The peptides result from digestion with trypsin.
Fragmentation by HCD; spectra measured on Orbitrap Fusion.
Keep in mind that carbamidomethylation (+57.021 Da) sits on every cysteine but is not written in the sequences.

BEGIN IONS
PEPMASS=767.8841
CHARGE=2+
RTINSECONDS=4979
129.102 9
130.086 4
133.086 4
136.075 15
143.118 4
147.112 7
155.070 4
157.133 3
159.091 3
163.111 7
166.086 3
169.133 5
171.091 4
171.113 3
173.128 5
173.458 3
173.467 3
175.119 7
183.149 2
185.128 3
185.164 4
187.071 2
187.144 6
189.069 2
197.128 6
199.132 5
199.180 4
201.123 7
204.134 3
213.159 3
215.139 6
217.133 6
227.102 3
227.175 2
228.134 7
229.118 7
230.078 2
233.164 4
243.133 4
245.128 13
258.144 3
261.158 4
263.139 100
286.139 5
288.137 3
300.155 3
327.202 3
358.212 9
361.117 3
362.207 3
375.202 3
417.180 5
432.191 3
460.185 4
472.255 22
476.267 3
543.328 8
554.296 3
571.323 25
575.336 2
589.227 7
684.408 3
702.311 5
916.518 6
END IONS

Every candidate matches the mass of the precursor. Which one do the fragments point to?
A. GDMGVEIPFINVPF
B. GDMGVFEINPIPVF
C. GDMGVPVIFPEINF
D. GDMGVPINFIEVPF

A, sequence GDMGVEIPFINVPF. For the b and y ions, the match counts are 7 for A, 4 for B, 3 for C and 5 for D.

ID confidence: 0.99
Identified fragments: 166.09 = y1, 245.13 = y2-H2O, 263.14 = y2, 286.14 = int. GVE, 288.14 = int. MGV, 327.20 = int. INV, 358.21 = int. IPF, 361.12 = b4, 362.21 = y3, 375.20 = int. FIN, 417.18 = int. MGVE, 432.19 = a5, 460.19 = b5, 472.26 = int. PFIN, 571.32 = int. PFINV, 589.23 = b6, 702.31 = b7